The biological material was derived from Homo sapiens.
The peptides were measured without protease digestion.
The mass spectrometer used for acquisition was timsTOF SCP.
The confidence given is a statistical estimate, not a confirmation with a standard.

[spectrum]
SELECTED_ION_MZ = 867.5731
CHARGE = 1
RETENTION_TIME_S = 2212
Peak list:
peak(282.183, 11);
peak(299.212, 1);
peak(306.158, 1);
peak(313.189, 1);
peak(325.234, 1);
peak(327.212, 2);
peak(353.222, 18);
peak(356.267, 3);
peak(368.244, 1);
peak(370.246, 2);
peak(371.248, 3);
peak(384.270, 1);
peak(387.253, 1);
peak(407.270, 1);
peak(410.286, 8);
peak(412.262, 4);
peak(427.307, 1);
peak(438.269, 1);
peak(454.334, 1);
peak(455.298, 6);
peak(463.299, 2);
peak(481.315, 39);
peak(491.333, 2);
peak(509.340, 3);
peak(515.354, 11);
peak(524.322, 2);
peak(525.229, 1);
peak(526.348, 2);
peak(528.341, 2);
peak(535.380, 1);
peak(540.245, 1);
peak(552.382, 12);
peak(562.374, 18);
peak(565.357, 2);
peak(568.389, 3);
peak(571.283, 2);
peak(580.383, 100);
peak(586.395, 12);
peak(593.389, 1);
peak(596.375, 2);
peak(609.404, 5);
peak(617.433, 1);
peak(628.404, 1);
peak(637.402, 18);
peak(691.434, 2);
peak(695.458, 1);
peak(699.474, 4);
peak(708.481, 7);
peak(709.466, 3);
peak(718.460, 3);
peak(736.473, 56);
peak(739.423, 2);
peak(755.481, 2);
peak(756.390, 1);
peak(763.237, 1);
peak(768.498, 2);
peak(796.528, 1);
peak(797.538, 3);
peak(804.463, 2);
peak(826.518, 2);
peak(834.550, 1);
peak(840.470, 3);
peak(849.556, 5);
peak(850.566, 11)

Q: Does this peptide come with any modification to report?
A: No modifications to list.

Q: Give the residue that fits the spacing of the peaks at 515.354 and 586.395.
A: The match is alanine (A): gap 71.041, residue mass 71.037.

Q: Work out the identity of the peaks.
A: 387.253 = y4; 515.354 = y5 +K; 586.395 = y6 +A; 699.474 = y7 +I; 796.528 = y8 +P; 282.183 = b3 +API; 353.222 = b4 +A; 481.315 = b5 +K; 580.383 = b6 +V; 637.402 = b7 +G; 736.473 = b8 +V; 463.299 = b5-H2O; 562.374 = b6-H2O; 718.460 = b8-H2O; 552.382 = a6; 609.404 = a7; 708.481 = a8; 849.556 = prec-H2O; 299.212 = AKV internal; 509.340 = PIAKV internal

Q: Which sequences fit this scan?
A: APIAKVGVL - very strong

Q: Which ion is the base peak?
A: Identity of m/z 580.383: b6 - the first 6 residues (APIAKV), charge 1+.

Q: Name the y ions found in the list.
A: y4, y5, y6, y7 and y8.